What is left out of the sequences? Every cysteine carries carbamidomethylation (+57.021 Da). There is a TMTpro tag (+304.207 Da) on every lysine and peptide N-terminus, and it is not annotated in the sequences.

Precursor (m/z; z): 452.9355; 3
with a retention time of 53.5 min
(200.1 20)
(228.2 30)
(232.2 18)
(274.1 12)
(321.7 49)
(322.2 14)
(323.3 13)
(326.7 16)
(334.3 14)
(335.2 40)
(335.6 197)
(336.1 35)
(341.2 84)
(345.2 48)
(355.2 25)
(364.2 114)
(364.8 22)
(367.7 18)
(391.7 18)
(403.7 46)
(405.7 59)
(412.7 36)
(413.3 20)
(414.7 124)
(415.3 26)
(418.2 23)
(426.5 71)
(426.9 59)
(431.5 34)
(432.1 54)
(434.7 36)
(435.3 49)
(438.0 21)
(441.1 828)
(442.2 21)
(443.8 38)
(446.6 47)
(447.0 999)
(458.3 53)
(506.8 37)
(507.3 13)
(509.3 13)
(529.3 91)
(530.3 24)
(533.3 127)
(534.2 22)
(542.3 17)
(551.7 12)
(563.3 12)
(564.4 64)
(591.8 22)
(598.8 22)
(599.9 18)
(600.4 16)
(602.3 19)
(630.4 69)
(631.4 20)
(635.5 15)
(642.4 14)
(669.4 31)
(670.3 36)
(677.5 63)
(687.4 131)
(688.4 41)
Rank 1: IDHGTALIGR (prob. 0.80); alternatively LDHGTALIGR (prob. 0.20)
The I/L forms fit the peaks equally well.
Labelled peaks, taking the likeliest candidate: precursor-H2O+++ 447.0; b6-H2O++ 441.1; y7 687.4; b2 533.3; b5++ 414.7; b4++ 364.2; y5 529.3; y6 630.4; y4 458.3; y3 345.2; y7 isotope 688.4; b7++ 506.8; b3 670.3; y8++ 412.7; y5 isotope 530.3; b1 418.2; b2 isotope 534.2; b9++ 591.8; y6 isotope 631.4

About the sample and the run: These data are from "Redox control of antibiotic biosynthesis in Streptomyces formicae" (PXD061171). Sample source (organism): Streptomyces formicae. Sample conditions: material: whole-cell biomass; medium: SFM agar; time: 5 days growth. Proteins were subjected to digestion with trypsin. Run on Orbitrap Eclipse, fragmented with CID. Expect fragment mass errors of up to 0.5 m/z.